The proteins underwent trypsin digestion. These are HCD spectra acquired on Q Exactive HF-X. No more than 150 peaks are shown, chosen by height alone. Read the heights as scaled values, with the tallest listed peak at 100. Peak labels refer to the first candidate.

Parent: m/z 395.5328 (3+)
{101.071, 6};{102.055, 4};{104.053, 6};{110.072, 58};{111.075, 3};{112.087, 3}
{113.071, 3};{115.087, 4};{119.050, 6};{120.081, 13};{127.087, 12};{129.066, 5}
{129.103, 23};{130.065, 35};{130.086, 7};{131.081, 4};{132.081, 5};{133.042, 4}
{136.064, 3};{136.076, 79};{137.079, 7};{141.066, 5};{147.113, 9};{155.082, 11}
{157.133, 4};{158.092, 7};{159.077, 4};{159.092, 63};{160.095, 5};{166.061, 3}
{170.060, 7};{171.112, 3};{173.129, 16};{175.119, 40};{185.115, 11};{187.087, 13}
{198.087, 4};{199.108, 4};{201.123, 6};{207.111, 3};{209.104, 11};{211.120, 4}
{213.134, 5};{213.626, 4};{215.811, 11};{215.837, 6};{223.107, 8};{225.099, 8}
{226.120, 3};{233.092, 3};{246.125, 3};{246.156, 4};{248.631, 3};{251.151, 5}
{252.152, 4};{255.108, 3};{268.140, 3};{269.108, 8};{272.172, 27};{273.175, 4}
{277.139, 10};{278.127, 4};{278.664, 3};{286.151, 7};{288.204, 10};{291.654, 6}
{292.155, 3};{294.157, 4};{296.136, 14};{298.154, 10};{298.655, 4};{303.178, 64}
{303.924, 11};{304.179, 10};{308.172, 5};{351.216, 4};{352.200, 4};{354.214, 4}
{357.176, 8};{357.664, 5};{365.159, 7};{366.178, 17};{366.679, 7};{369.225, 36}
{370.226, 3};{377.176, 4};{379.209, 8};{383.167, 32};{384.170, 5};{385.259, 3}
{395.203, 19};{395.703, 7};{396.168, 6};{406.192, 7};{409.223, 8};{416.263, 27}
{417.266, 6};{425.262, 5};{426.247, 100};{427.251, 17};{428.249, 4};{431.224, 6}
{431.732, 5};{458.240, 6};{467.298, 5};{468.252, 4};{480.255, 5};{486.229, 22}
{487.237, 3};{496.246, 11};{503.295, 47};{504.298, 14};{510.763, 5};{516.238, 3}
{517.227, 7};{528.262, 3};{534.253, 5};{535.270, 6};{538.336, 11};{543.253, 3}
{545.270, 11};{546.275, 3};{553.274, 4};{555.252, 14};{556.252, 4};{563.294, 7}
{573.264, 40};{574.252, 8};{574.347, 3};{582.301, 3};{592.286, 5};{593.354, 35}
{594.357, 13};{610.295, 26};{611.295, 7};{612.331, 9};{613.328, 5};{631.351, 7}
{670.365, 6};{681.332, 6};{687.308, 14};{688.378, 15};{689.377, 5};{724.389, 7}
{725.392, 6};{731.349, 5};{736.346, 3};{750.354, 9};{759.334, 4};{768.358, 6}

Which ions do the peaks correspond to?
175.119: y1 +R, 272.172: y2 +P, 369.225: y3 +P, 185.115: y3^2, 426.247: y4 +G, 213.626: y4^2, 612.331: y5 +W, 486.229: b4, 573.264: b5 +S, 759.334: b6 +W, 158.092: y1-NH3, 351.216: y3-H2O, 352.200: y3-NH3, 409.223: y4-NH3, 298.154: y5-NH3^2, 406.192: y7-NH3^2, 211.120: b2-NH3, 555.252: b5-H2O, 278.127: b5-H2O^2, 458.240: a4, 545.270: a5, 731.349: a6, 102.055: imm(E), 112.087: imm(R-NH3), 159.092: imm(W), 160.095: imm(W) iso1, 273.175: y2 iso1, 298.655: y5-NH3^2 iso1, 370.226: y3 iso1, 427.251: y4 iso1, 487.237: b4 iso1, 546.275: a5 iso1, 556.252: b5-H2O iso1, 613.328: y5 iso1

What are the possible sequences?
AREESWGPPR
Probability: 99%
Likely interfering peptide: HSSALGGASLGAR/3 at m/z 395.21, with 225.099: b2, 246.156: y2, 303.178: y3, 383.167: b4, 416.263: y4, 503.295: y5, 553.274: b6, 610.295: b7, 631.351: y7, 681.332: b8, 688.378: y8